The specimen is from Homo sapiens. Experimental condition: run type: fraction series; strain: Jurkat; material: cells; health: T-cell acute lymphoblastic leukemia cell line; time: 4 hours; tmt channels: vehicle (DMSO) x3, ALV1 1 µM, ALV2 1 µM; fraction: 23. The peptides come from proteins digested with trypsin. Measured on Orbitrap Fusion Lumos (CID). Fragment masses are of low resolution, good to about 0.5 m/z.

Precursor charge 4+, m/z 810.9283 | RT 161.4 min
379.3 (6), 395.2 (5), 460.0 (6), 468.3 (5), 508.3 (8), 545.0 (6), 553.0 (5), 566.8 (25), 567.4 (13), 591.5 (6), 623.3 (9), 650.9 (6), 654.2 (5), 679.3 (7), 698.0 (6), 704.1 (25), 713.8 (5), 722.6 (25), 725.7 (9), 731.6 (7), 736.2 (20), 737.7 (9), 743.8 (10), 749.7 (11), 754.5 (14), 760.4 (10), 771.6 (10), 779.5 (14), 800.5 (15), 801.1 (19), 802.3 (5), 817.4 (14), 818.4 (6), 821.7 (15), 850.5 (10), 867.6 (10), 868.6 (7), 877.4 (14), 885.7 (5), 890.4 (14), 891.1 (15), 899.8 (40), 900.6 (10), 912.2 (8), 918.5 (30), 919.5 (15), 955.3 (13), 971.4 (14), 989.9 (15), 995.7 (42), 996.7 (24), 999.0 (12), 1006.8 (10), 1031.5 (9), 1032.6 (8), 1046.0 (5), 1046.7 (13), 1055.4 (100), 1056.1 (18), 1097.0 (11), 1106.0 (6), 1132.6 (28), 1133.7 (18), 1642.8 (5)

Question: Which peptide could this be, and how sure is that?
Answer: (tmt)-VYVYLQHPAGIEPTPTLTLTGHDEFGR [near certain, 99%]

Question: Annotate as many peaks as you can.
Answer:
y3: 379.3
y8++: 460.0
y4: 508.3
y10++ or b7++: 566.8
b3: 591.5
y5: 623.3
b9++: 650.9
b10++: 679.3
y20+++: 704.1
y13++: 722.6
b11++: 736.2
y21+++: 749.7
b4: 754.5
y6: 760.4
b12++ or y7-NH3: 800.5
y7: 817.4
y7 13C: 818.4
y15++: 821.7
b5: 867.6
b14++: 899.8
b23+++: 912.2
y8: 918.5
y8 13C: 919.5
b6: 995.7
b6 13C: 996.7
b16++: 999.0
y19++: 1006.8
y9: 1031.5
b17++ or y20++: 1055.4
b18++: 1106.0
y10: 1132.6
y10 13C: 1133.7